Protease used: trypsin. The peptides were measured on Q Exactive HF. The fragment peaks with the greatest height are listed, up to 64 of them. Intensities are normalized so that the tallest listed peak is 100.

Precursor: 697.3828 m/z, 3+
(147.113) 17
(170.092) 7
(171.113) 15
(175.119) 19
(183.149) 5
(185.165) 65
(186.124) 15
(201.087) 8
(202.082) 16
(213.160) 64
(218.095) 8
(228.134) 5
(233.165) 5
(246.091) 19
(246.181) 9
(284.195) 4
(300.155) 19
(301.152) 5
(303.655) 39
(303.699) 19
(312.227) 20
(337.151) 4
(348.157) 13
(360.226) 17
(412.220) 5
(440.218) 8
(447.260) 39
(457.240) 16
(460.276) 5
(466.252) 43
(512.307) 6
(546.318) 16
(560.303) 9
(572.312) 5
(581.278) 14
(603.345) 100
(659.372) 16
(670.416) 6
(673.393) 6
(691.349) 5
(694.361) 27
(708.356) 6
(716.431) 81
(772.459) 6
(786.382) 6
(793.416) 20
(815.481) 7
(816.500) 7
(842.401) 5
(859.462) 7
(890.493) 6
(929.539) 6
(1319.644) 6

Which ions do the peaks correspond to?
y1 +K (147.11); y2 +V (246.18); y3 +N (360.23); y4 +S (447.26); y5 +V (546.32); y6 +G (603.35); y7 +I (716.43); y9 +NV (929.54); b2 +VL (213.16); b3 +V (312.23); b5 +AE (512.31); b6 +F (659.37); b7 +I (772.46); a2 (185.17); internal VA (171.11); internal AE (201.09); internal SN (202.08); internal MN-28 (218.10); internal IN (228.13); internal MN (246.09); internal LVA (284.20); internal VAE (300.16); internal VSN (301.15); internal AEF (348.16)

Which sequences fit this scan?
- VLVAEFINGSMNVIGVSNVK (0.99)